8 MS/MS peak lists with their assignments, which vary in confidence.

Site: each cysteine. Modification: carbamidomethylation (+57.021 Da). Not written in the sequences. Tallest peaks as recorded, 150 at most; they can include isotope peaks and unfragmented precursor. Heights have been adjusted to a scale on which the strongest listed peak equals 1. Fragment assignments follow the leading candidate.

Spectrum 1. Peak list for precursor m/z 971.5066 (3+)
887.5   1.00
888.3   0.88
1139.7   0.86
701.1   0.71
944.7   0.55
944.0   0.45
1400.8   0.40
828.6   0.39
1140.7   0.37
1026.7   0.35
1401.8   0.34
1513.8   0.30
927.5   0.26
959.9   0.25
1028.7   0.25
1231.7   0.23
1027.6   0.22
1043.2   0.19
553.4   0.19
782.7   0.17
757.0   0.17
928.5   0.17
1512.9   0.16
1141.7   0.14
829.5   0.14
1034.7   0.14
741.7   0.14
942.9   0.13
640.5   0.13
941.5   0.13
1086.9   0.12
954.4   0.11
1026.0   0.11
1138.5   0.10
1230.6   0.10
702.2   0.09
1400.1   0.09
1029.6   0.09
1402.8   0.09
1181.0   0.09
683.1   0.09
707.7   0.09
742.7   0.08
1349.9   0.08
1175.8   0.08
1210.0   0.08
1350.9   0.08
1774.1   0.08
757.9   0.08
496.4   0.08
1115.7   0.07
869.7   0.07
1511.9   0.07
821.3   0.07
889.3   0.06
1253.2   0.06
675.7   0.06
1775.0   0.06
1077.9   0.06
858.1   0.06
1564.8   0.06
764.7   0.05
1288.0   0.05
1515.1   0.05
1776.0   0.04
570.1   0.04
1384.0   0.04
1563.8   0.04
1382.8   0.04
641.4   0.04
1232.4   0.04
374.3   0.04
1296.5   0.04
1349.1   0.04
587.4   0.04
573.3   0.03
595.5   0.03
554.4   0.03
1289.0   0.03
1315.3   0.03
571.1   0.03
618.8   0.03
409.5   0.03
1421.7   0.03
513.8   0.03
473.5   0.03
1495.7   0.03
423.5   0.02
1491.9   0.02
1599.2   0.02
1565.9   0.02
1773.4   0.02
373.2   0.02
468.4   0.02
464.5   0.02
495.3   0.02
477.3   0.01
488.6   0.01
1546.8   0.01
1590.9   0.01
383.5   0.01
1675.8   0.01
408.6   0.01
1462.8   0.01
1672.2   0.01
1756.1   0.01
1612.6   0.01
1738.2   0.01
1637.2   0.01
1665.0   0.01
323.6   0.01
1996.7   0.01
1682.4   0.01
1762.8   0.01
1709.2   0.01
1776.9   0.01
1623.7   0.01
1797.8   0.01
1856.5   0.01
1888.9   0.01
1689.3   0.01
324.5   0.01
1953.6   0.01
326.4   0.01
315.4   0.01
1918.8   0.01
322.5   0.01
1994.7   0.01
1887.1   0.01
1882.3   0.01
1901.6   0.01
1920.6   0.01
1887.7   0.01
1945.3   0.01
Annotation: y(3) at 409.5 | y(4) at 496.4 | y(5) at 553.4 | y(6) at 640.5 | y(7) at 741.7 | y(10) at 1028.7 | y(11) at 1175.8 | y(13) at 1400.8 | y(13)++ at 701.1 | y(14) at 1563.8 | y(14)++ at 782.7 | y(16) at 1774.1 | y(16)++ at 887.5 | y(17) at 1887.1 | y(17)++ at 944.0 | b(5) at 587.4 | b(8) at 927.5 | b(9) at 1026.7 | b(10) at 1139.7 | b(12) at 1349.9 | b(12)++ at 675.7 | b(13) at 1512.9 | b(13)++ at 757.0 | b(15)++ at 869.7 | b(16)++ at 942.9 | b(19)++ at 1086.9 | b(21)++ at 1181.0 | b(24)++ at 1296.5 | y(13)-H2O at 1382.8 | y(25)-H2O++ at 1384.0 | y(8) or b(7) at 828.6 | y(19)++ or b(18)++ at 1043.2 | y(5) isotope at 554.4 | y(6) isotope at 641.4 | y(7) isotope at 742.7 | b(8) isotope at 928.5 | b(9) isotope at 1027.6 | y(10) isotope at 1029.6 | b(10) isotope at 1140.7 | b(12) isotope at 1350.9 | y(13) isotope at 1401.8 | y(16) isotope at 1775.0
Best candidate: KDDLDQLVVLPLYPQFSISTSGSSFR
Estimated confidence: almost certain, 99%
Order not shown by the fragments: K1-D5, Q6-V8, P11-L12, P14-Q15, S17-S19, F25-R26

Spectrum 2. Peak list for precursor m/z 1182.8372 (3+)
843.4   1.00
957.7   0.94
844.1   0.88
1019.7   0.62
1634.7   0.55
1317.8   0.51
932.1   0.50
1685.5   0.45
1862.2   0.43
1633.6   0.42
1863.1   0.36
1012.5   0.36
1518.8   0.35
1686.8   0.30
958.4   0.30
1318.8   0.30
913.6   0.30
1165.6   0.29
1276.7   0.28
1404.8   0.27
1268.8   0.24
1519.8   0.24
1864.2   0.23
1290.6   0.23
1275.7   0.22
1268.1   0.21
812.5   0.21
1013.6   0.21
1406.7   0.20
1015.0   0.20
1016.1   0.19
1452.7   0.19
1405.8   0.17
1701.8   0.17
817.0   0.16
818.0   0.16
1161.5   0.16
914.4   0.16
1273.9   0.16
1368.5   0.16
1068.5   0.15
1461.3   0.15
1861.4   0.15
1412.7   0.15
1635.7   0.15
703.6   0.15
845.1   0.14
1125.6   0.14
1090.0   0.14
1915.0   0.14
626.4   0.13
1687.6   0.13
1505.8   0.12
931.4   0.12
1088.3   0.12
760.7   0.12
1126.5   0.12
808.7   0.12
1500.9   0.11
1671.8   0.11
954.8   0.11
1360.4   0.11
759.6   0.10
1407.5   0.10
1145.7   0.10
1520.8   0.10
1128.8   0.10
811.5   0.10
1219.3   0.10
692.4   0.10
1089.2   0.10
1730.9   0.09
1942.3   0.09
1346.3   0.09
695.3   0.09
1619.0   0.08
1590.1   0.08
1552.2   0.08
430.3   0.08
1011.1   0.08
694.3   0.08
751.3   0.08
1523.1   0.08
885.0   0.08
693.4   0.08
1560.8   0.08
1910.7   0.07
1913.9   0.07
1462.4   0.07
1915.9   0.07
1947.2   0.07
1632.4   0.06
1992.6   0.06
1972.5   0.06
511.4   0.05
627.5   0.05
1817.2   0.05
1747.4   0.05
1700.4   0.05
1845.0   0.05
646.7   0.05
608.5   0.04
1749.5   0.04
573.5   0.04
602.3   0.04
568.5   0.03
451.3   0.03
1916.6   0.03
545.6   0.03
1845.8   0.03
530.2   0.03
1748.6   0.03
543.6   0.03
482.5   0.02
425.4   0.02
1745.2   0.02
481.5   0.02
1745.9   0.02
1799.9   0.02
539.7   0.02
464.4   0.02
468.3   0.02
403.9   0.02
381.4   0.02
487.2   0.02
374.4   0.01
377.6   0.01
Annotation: y(3) at 381.4 | y(4) at 482.5 | y(6) at 626.4 | y(7) at 812.5 | y(8) at 913.6 | y(9) at 1012.5 | y(10) at 1125.6 | y(15)++ at 843.4 | y(17) at 1913.9 | y(17)++ at 957.7 | y(18)++ at 1015.0 | b(4) at 430.3 | b(11) at 1290.6 | b(12)++ at 703.6 | b(13) at 1518.8 | b(14) at 1633.6 | b(15) at 1730.9 | b(16)++ at 931.4 | b(22)++ at 1268.1 | b(23)++ at 1317.8 | b(24)++ at 1368.5 | b(25)++ at 1461.3 | y(4)-H2O at 464.4 | y(6)-H2O at 608.5 | y(16)-NH3 at 1799.9 | b(9) or b(19)++ at 1088.3 | y(6) isotope at 627.5 | y(8) isotope at 914.4 | y(9) isotope at 1013.6 | y(10) isotope at 1126.5 | b(13) isotope at 1519.8
Best candidate: NPAM(ox)MQHFDMADLDPMPGCDMIVTWSGTSFK
Estimated confidence: about even, 60%
Alternatives: NPAMM(ox)QHFDMADLDPMPGCDMIVTWSGTSFK [less likely, 35%]

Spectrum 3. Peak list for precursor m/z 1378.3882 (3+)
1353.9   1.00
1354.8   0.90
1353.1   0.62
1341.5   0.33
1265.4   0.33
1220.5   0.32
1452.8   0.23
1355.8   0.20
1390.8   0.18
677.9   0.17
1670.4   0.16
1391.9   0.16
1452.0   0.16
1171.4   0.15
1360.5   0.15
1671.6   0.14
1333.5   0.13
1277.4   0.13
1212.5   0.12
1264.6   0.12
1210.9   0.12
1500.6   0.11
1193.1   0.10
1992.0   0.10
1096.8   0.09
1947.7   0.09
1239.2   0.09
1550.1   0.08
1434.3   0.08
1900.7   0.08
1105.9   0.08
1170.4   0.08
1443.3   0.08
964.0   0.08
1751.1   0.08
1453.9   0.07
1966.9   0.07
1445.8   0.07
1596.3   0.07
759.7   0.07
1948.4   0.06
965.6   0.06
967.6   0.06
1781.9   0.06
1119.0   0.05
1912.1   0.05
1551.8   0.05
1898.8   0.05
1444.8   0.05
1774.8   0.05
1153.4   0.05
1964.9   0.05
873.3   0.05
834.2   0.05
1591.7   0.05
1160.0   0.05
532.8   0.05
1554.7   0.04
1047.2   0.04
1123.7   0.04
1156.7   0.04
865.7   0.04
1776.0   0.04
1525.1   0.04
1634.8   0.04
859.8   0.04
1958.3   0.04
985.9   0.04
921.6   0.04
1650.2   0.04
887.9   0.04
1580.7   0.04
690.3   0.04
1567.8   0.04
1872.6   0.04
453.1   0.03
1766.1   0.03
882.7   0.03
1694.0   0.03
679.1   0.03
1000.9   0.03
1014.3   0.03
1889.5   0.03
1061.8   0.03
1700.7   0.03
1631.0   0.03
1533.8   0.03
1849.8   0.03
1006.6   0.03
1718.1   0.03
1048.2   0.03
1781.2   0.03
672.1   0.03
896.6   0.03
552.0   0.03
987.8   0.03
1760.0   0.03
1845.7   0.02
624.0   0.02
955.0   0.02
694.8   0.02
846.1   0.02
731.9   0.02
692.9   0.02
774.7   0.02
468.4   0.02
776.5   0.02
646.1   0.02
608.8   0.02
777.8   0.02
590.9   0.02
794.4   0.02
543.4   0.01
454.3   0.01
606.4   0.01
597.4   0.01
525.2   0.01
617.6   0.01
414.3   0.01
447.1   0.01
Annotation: y(4) at 414.3 | y(13) at 1353.9 | y(14) at 1452.8 | y(16) at 1694.0 | y(17) at 1751.1 | y(19)++ at 1006.6 | y(27)++ at 1443.3 | y(31)++ at 1634.8 | y(32)++ at 1670.4 | y(36)+++ at 1264.6 | b(7) at 794.4 | b(20)++ at 1061.8 | b(23)++ at 1220.5 | b(25)++ at 1341.5 | y(27)-H2O++ at 1434.3 | b(19)-NH3 at 1992.0 | b(26)++ or y(26)-H2O++ at 1390.8 | y(13) isotope at 1354.8 | y(14) isotope at 1453.9
Best candidate: DILPNLQAGNVLSFAHGFNINFGQIVPPADVDVVM(ox)VAPK
Estimated confidence: highly likely, 90%
Order not shown by the fragments: D1-L3, P4-Q7, G9-L12, S13-I20, N21-F22, Q24-I25, P27-M35, V36-K39

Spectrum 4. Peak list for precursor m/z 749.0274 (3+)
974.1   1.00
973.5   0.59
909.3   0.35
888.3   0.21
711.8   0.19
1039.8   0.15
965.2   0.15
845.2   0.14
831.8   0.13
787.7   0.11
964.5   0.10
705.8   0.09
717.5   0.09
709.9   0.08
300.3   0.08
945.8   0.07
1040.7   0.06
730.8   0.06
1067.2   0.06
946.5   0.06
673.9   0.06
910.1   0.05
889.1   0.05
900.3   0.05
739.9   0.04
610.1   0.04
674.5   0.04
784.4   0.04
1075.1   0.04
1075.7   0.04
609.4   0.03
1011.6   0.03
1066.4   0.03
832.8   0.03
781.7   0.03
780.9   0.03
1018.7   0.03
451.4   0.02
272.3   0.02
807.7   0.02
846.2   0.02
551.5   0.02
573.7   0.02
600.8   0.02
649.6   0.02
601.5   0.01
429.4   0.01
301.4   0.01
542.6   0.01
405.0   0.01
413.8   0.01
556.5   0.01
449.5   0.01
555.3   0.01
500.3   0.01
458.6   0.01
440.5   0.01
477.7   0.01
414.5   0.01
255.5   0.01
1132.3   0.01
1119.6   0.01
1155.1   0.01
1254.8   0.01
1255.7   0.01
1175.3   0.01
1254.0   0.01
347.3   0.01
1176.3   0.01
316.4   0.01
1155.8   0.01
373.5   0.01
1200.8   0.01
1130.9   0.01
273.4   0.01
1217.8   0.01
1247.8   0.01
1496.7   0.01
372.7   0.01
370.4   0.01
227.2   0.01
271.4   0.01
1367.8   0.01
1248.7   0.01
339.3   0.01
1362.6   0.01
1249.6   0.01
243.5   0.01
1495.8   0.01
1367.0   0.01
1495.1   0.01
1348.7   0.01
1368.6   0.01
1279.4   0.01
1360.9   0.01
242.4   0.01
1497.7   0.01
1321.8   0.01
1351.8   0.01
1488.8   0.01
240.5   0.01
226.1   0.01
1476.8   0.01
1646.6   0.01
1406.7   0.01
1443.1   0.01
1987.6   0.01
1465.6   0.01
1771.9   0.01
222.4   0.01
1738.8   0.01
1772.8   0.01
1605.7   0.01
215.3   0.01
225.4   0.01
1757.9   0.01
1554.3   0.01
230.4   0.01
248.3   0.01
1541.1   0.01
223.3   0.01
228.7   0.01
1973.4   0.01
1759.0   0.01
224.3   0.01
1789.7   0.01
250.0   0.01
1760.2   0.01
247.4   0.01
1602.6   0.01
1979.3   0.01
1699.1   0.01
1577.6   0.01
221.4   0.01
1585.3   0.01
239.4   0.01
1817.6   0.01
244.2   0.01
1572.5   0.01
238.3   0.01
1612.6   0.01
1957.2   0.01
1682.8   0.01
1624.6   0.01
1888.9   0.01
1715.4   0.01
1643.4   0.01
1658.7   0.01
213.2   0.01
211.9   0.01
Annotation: y(3) at 451.4 | y(9)++ at 609.4 | y(10)++ at 673.9 | y(11)++ at 730.8 | y(12)++ at 787.7 | y(13)++ at 845.2 | y(14)++ at 909.3 | y(15)++ at 973.5 | y(16)++ at 1066.4 | y(16)+++ at 711.8 | b(2) at 300.3 | y(15)-H2O++ at 964.5 | a(2) at 272.3 | y(16)-NH3+++ or y(16)-H2O+++ at 705.8 | b(13)-H2O++ or b(13)-NH3++ at 831.8
Best candidate: LWEQDNIEAFNRYDYIR
Estimated confidence: almost certain, 99%
Order not shown by the fragments: A9-D14, Y15-R17

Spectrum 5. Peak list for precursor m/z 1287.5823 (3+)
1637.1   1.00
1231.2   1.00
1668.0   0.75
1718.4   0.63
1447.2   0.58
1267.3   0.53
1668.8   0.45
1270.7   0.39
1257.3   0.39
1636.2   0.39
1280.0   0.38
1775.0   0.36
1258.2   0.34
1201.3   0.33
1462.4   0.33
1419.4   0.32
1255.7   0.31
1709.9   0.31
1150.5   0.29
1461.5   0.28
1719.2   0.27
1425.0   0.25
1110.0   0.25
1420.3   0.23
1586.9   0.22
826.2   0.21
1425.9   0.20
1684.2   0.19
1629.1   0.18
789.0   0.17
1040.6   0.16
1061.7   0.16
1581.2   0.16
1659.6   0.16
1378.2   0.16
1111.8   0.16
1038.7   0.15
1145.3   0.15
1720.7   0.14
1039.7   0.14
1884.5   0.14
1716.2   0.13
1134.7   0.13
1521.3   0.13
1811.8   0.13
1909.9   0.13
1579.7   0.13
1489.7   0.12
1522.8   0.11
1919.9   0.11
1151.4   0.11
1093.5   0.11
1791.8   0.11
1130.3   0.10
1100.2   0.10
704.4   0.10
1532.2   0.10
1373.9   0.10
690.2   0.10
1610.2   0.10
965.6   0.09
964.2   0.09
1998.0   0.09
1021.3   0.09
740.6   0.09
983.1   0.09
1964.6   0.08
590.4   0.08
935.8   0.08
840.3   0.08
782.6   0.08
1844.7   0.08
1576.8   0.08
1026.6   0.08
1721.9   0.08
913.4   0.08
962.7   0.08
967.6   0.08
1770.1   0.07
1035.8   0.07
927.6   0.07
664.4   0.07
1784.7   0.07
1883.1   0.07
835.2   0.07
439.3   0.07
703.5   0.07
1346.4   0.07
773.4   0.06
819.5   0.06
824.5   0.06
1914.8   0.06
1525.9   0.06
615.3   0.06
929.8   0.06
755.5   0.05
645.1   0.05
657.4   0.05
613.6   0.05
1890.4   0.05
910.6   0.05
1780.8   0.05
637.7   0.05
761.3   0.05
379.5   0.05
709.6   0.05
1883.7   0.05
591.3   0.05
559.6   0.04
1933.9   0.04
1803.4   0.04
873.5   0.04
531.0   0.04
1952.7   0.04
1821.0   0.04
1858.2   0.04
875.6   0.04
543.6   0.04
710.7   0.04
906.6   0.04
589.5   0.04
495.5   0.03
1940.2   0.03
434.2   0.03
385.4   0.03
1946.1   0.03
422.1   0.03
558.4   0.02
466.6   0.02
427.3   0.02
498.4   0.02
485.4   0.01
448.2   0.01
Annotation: y(5) at 590.4 | y(6) at 703.5 | y(9) at 1038.7 | y(16) at 1668.0 | b(7) at 740.6 | b(31)++ at 1636.2 | b(33)++ at 1720.7 | b(21)-H2O++ at 1145.3 | y(16) isotope at 1668.8
Best candidate: VTLITPDGEVSYDAPDDEYILDSAGDAGYDLPASCR
Estimated confidence: about even, 55%

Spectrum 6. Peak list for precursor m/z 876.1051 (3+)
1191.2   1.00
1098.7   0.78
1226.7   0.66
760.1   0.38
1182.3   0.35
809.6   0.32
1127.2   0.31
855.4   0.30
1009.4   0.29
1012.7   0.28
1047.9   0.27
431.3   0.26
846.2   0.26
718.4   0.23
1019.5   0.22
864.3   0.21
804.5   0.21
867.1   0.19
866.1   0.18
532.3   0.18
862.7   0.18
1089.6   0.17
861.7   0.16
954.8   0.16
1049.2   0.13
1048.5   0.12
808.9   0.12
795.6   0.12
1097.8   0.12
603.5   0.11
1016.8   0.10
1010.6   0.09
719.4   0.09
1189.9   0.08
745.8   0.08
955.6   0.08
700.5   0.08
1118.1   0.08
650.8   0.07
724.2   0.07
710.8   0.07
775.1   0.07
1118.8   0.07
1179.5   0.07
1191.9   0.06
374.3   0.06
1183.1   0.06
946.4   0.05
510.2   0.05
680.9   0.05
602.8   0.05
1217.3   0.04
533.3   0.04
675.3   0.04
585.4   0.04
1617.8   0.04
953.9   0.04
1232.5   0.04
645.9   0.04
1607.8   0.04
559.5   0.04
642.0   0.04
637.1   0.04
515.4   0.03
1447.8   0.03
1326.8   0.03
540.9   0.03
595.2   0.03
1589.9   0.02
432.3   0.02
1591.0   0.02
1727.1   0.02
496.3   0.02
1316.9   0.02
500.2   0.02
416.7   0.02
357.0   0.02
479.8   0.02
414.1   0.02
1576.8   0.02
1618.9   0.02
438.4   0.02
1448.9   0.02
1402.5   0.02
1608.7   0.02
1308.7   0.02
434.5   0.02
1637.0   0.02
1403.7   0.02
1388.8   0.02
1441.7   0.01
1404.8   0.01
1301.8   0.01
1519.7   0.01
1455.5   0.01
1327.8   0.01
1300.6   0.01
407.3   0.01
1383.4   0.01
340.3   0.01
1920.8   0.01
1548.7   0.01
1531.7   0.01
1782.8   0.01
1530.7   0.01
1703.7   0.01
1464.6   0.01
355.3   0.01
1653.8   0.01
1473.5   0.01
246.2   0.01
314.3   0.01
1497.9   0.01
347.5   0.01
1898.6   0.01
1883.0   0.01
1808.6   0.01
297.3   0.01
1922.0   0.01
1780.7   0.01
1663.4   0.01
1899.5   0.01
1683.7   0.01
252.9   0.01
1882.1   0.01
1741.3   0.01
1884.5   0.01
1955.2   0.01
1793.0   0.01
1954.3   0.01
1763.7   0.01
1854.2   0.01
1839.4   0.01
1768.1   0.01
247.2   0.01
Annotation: y(3) at 374.3 | y(4) at 431.3 | y(5) at 532.3 | y(6) at 603.5 | y(7) at 718.4 | y(8) at 846.2 | y(9) at 1009.4 | y(11) at 1179.5 | y(12) at 1326.8 | y(15) at 1607.8 | y(15)++ at 804.5 | b(9) at 1019.5 | b(9)++ at 510.2 | b(12)++ at 650.8 | b(13) at 1447.8 | b(14)++ at 760.1 | b(15) at 1617.8 | b(15)++ at 809.6 | b(17)++ at 954.8 | b(18)++ at 1012.7 | b(19)++ at 1047.9 | b(20)++ at 1098.7 | b(21)++ at 1127.2 | b(22)++ at 1191.2 | b(23)++ at 1226.7 | y(15)-H2O++ at 795.6 | b(12)-H2O++ at 642.0 | b(20)-H2O++ at 1089.6 | b(21)-H2O++ at 1118.1 | b(22)-H2O++ at 1182.3 | y(7) isotope at 719.4 | y(9) isotope at 1010.6 | y(12) isotope at 1327.8 | b(13) isotope at 1448.9 | y(15) isotope at 1608.7 | b(15) isotope at 1618.9
Best candidate: RTYEQGQGVPALFAVYQDATGQAR
Estimated confidence: almost certain, 99%
Order not shown by the fragments: R1-V9, P10-L12

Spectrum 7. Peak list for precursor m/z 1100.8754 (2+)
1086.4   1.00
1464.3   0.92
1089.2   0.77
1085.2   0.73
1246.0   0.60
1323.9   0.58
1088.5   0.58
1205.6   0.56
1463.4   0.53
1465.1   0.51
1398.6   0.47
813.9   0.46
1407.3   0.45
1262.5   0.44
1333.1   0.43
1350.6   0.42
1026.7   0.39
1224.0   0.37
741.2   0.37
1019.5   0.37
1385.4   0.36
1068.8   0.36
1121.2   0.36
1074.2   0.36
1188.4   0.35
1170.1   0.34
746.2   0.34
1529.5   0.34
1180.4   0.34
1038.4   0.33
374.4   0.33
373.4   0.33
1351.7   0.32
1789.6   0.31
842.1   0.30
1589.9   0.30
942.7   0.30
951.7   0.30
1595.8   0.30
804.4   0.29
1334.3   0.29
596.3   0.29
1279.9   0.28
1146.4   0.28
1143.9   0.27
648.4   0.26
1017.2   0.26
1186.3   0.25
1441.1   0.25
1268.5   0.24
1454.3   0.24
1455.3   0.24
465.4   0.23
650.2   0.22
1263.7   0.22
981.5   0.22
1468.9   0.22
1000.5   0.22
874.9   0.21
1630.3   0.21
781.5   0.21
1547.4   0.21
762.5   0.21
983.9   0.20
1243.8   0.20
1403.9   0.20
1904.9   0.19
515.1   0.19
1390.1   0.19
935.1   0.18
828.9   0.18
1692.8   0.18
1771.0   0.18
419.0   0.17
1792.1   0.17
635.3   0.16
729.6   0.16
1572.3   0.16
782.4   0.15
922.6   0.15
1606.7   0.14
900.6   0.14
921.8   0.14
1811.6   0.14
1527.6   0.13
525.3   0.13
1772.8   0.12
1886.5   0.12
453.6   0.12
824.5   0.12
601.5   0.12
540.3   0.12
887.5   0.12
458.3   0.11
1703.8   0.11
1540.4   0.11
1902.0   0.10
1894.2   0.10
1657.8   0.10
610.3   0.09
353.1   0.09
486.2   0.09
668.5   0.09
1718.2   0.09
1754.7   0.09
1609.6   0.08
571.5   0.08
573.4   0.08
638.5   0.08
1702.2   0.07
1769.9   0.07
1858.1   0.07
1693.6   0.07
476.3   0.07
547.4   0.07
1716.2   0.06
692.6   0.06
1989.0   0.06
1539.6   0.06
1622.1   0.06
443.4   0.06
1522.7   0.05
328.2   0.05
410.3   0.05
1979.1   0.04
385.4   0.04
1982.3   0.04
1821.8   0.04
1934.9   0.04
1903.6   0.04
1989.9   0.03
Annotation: -
Best candidate: unassigned

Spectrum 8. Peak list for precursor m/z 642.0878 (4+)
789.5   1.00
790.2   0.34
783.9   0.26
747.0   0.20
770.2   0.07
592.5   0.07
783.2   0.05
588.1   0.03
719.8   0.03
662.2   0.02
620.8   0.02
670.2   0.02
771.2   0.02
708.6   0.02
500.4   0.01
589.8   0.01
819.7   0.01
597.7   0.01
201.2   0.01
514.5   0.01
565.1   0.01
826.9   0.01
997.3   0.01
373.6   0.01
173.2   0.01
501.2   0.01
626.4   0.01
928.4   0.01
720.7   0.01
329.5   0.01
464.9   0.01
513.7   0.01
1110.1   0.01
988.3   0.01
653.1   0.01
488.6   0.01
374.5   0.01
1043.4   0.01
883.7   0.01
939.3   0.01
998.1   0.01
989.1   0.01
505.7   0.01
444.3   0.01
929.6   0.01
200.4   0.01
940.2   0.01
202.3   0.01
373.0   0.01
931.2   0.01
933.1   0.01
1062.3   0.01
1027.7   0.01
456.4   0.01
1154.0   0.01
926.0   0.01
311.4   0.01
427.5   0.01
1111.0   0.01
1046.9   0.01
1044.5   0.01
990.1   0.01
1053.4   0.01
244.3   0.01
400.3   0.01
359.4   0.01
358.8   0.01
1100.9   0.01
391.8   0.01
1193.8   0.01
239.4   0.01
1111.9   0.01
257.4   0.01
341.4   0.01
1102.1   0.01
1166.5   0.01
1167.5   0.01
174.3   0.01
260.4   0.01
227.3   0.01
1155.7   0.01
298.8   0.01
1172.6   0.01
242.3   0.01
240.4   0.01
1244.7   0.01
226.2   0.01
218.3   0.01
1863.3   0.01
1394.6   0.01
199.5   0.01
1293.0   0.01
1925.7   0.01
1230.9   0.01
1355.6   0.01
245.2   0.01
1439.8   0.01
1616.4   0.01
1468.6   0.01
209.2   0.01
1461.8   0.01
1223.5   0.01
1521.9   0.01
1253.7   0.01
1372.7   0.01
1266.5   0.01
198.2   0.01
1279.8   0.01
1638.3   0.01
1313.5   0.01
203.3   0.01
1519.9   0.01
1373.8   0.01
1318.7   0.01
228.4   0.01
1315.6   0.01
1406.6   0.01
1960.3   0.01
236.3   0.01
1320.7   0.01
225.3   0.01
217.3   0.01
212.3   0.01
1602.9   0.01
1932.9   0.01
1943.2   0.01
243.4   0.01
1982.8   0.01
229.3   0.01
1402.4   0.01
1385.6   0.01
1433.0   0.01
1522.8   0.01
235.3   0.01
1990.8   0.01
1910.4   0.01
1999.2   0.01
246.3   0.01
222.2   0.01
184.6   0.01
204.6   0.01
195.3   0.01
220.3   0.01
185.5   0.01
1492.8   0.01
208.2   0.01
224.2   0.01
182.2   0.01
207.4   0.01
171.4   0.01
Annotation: y(11)++ at 662.2 | y(12)++ at 719.8 | y(13)++ at 770.2 | y(20)+++ at 789.5 | y(20)-NH3+++ at 783.9
Best candidate: SLQDDIQKVTDEFTTKIDDLLK
Estimated confidence: highly likely, 90%
Order not shown by the fragments: S1-L2, Q3-V9, E12-K22

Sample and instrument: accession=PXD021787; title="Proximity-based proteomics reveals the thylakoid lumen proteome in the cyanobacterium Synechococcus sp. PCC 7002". Species in the dataset: Synechococcus sp. and Picosynechococcus sp. PCC 7002. Enzymatic digestion was performed using trypsin. Mass spectrometer: Q Exactive HF-X. Fragment masses are of low resolution, good to about 0.5 m/z.